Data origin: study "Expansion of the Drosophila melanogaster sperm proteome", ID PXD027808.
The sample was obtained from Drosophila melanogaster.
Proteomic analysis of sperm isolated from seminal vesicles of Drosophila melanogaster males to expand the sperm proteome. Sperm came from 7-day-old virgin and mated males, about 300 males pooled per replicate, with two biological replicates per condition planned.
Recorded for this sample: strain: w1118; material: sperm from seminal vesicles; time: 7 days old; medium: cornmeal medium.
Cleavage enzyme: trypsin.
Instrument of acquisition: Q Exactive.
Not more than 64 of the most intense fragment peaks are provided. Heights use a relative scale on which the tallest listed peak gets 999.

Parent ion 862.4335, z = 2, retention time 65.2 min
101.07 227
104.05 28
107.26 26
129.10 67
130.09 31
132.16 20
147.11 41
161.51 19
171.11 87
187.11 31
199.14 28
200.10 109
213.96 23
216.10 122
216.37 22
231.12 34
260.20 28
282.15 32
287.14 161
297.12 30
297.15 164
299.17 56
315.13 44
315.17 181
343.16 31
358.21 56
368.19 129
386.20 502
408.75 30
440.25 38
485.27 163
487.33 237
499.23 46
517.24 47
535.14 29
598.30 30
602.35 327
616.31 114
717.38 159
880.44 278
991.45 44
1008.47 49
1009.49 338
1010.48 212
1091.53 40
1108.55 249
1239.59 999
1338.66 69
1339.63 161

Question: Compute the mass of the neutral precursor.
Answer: With 1.00728 as the proton mass, (m/z − 1.00728) × 2 = 1722.852 Da.

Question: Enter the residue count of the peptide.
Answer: Residue count: 16.

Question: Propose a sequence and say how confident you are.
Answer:
  VSQAVMVEYDN[Deamidated]GGLIK	very high

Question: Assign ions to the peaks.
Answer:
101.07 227 Imm-Q
104.05 28 Imm-M
107.26 26 unknown
129.10 67 y1-H2O
130.09 31 y1-NH3
132.16 20 unknown
147.11 41 y1
161.51 19 unknown
171.11 87 internal AV
187.11 31 b2
199.14 28 unknown
200.10 109 internal QA
213.96 23 unknown
216.10 122 internal SQ
216.37 22 unknown
231.12 34 internal VM
260.20 28 y2
282.15 32 unknown
287.14 161 internal SQA
297.12 30 unknown
297.15 164 b3-H2O
299.17 56 internal QAV
315.13 44 unknown
315.17 181 b3
343.16 31 internal N[Deamidated]GGL
358.21 56 a4
368.19 129 b4-H2O
386.20 502 b4
408.75 30 unknown
440.25 38 unknown
485.27 163 b5
487.33 237 y5
499.23 46 unknown
517.24 47 unknown
535.14 29 unknown
598.30 30 b6-H2O
602.35 327 y6
616.31 114 b6
717.38 159 y7
880.44 278 y8
991.45 44 unknown
1008.47 49 unknown
1009.49 338 y9
1010.48 212 unknown
1091.53 40 y10-NH3
1108.55 249 y10
1239.59 999 y11
1338.66 69 y12
1339.63 161 unknown

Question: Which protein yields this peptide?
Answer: Protein I'm not dead yet (Dmel\CG7309, Q7KTF1), residues 167 to 182; the same sequence is also encoded elsewhere (other genes: 1).

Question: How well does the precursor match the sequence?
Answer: By calculation the m/z is 862.4322, which means an error of +1.5 ppm.

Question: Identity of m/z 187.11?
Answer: The peak at m/z 187.11 comes from b2, that is, the first 2 residues (VS), charge 1+.

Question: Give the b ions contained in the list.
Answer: b2, b3, b4, b5 and b6.